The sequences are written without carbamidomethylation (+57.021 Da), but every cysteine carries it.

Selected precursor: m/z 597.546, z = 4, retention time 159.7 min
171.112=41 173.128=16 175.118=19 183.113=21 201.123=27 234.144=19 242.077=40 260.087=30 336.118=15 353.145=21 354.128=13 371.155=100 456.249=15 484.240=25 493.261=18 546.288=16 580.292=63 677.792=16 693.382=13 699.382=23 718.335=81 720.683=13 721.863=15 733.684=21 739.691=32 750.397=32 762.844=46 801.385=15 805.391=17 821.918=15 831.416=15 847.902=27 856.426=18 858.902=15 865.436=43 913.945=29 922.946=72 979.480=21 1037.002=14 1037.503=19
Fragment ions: no ion series assigned
Possible identities: unassigned
Observed mass: 2386.155 Da

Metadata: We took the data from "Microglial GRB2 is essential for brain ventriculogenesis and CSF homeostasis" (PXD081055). This sample is of Mus musculus origin. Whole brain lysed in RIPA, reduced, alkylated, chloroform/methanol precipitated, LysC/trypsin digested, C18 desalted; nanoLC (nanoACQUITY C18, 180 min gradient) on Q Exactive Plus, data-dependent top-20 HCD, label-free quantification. Experimental condition: material: whole brain; genotype: microglia-specific Grb2 knockout (Cx3cr1-Cre Grb2 fl/fl); health: hydrocephalus. The digesting enzyme was trypsin. Precursors were fragmented using HCD; instrument: Q Exactive Plus.